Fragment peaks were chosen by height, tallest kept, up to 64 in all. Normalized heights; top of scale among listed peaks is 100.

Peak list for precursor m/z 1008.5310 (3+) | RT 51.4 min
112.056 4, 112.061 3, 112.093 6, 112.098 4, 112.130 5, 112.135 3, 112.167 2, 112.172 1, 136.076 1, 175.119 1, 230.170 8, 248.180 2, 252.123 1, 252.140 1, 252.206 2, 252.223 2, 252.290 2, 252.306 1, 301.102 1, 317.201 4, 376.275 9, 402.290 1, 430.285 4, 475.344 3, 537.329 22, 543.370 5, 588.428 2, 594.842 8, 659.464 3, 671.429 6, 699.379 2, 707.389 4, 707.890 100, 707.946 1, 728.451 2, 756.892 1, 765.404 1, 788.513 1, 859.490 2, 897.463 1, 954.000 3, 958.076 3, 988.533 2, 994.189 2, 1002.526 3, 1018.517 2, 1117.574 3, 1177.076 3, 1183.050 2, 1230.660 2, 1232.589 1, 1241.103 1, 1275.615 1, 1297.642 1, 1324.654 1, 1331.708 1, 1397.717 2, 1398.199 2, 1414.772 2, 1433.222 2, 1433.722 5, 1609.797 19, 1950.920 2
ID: [TMT6plex]-SLLQGMEELTYDPEDREEALVK[TMT6plex] (99%)
Mods: a TMT 6/10/11-plex tag on the N-terminus and a TMT 6/10/11-plex tag on K22; Mass error: +4.5 ppm
Explained peaks: 707.890 -> y10++, 537.329 -> y7++, 1609.797 -> b12, 376.275 -> y1, 230.170 -> tag ion, 594.842 -> y8++, 671.429 -> b4, 543.370 -> b3, 430.285 -> b2, 317.201 -> b1, 659.464 -> y4, 1177.076 -> y18++, 1117.574 -> b8, 954.000 -> y14++, 1002.526 -> precursor-H2O+++, 475.344 -> y2, 1230.660 -> b9, 988.533 -> b7, 1414.772 -> y10, 699.379 -> y10-NH3++, 859.490 -> b6, 1018.517 -> y15++, 588.428 -> y3, 728.451 -> b5, 1183.050 -> b18++, 1950.920 -> b15, 1331.708 -> b10, 1324.654 -> b21++, 1297.642 -> y20++, 897.463 -> y13++, 402.290 -> a2, 765.404 -> y11++, 1241.103 -> y19++, 136.076 -> Imm-Y, 1232.589 -> y19-NH3++, 756.892 -> y11-NH3++, 788.513 -> y5

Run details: The origin of the sample is Oceanidesulfovibrio marinus. Sample details: run type: fraction series; strain: CS1; material: cells. The enzyme used for digestion was trypsin. Note that the data were acquired on Q Exactive Plus with HCD fragmentation.